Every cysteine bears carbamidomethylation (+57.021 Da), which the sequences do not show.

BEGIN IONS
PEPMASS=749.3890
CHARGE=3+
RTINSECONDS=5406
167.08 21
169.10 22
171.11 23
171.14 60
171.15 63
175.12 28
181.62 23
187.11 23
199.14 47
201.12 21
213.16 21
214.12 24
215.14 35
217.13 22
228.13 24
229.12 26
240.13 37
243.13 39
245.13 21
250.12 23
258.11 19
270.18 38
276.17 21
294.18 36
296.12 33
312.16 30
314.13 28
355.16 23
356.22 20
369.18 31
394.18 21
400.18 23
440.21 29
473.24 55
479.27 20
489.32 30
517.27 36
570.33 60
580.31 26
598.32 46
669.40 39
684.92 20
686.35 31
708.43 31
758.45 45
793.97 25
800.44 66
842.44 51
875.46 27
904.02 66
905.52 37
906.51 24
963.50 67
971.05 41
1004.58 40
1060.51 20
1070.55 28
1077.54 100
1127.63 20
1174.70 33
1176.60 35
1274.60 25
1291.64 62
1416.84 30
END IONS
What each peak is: a2 171.15 | b2 199.14 | b3 270.18 | y2-H2O 276.17 | y2 294.18 | int. YMV 394.18 | int. AVND 400.18 | int. DPFI 473.24 | y4 570.33 | b6-H2O 580.31 | b6 598.32 | y5 669.40 | int. PFIDVN 686.35 | y6 800.44 | b8 842.44 | y7 963.50 | y8-NH3 1060.51 | b10 1070.55 | y8 1077.54 | y9 1176.60 | y10 1291.64
Leading candidate: VVAVNDPFIDVNYMVYLFK
Estimated probability: 99%
Other possibilities: n/a
PTMs: none; Chemical formula: C108H160N22O28S; Calculated mass: 2245.1493 Da; Precursor mass error: -1.8 ppm; Neutral mass: 2245.145 Da

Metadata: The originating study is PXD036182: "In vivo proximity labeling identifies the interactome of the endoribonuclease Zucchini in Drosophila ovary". Biological source: Drosophila melanogaster. Experimental condition: material: ovary; genotype: transgenic Zucchini-TurboID; treatment: bait: Zucchini-TurboID; extract: streptavidin-enriched biotinylated peptides. Proteolysis: trypsin. Recorded with HCD fragmentation (instrument: Orbitrap Eclipse).